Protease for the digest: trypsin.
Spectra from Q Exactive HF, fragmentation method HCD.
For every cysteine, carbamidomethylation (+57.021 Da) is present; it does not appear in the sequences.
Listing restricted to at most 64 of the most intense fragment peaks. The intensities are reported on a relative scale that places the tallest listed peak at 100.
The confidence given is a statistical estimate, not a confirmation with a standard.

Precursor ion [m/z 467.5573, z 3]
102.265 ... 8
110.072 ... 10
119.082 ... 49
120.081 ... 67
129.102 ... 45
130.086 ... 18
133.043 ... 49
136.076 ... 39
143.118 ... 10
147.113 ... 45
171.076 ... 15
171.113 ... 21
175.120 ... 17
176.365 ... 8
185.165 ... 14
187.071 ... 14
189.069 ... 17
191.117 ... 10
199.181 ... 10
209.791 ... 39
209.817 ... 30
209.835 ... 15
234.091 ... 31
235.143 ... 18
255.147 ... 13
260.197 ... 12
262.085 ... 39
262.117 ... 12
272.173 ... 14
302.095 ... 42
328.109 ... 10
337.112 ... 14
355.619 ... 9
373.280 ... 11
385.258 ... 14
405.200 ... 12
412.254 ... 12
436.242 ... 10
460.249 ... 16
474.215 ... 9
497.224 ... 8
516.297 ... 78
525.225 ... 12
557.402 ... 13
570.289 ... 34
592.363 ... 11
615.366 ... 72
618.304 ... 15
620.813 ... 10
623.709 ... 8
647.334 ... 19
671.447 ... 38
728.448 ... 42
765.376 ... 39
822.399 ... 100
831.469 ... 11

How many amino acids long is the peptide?
Residues: 12.

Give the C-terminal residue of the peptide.
It is arginine (R).

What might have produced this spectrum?
CTGCGHLVMLPR
Conf.: 0.99

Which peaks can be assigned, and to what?
110.072: Imm-H, 133.043: a1, 175.120: y1, 234.091: a2, 255.147: y2-NH3, 262.085: b2, 272.173: y2, 328.109: b6-H2O 2+, 337.112: b6 2+, 385.258: y3, 516.297: y4, 570.289: y10 2+, 615.366: y5, 620.813: y11 2+, 728.448: y6

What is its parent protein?
DUF951 domain-containing protein (BSQ49_10725, A0A3S6QRD4, Liquorilactobacillus hordei), residues 37 to 48.

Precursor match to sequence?
-1.6 ppm, based on a calculated m/z of 467.5580.